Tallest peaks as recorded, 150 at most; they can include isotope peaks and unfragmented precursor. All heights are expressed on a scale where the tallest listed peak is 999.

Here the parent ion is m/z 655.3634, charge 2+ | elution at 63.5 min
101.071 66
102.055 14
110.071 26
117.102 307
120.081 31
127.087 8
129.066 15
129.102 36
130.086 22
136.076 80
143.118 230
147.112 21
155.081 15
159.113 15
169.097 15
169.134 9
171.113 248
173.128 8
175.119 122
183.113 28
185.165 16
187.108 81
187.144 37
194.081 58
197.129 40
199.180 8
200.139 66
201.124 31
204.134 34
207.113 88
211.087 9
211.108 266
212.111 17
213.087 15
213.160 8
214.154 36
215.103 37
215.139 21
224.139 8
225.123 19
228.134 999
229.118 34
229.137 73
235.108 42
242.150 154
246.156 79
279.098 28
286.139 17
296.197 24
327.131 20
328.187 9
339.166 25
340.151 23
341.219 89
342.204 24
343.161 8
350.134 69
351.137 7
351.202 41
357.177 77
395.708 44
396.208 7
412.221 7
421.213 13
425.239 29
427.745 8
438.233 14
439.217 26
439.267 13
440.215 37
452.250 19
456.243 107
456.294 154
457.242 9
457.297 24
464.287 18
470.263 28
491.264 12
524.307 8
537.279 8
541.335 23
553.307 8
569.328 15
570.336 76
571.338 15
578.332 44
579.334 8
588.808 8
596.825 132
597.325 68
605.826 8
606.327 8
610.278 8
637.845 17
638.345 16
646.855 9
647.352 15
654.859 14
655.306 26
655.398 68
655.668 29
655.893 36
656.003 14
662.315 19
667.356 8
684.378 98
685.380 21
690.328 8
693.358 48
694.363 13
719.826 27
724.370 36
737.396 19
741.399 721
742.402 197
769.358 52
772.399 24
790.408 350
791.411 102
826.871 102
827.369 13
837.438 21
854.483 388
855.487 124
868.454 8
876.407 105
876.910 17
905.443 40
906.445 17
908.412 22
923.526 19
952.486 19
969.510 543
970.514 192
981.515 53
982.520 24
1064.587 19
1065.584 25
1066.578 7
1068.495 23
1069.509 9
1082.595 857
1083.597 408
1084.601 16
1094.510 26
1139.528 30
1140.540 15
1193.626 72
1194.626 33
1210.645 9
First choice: VQEVVKQ[+0.9840]FFGK, probability 45%
Precursor neutral mass: 1308.712 Da
Labelled peaks:
immonium Q	101.071
immonium E	102.055
immonium F	120.081
y1-H2O	129.102
y1-NH3	130.086
y1	147.112
y2-NH3	187.108
a2	200.139
y2	204.134
b2-NH3	211.108
b2-NH3 13C	212.111
b2	228.134
b2 13C	229.137
internal EVV	328.187
b3-H2O	339.166
b3-NH3	340.151
b6++	342.204
y3	351.202
b3	357.177
y7++	427.745
b4-H2O	438.233
b4-NH3	439.217
b4	456.243
b4 13C	457.242
y10-H2O++	596.825
y10-H2O++ 13C	597.325
y10++	605.826
y10++ 13C	606.327
y5-NH3	610.278
parent-NH3++	646.855
y7-NH3	837.438
y7	854.483
y7 13C	855.487
y9-H2O	1064.587
y9-H2O 13C	1065.584
y9	1082.595
y9 13C	1083.597
y9 13C2	1084.601
y10-NH3	1193.626
y10-NH3 13C	1194.626
y10	1210.645

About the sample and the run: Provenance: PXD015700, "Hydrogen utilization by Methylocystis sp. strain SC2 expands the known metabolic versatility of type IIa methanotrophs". The sample is from Methylocystis hydrogenophila. Experimental condition: strain: SC2; material: cells. Proteins were subjected to digestion with trypsin. Spectra from Q Exactive.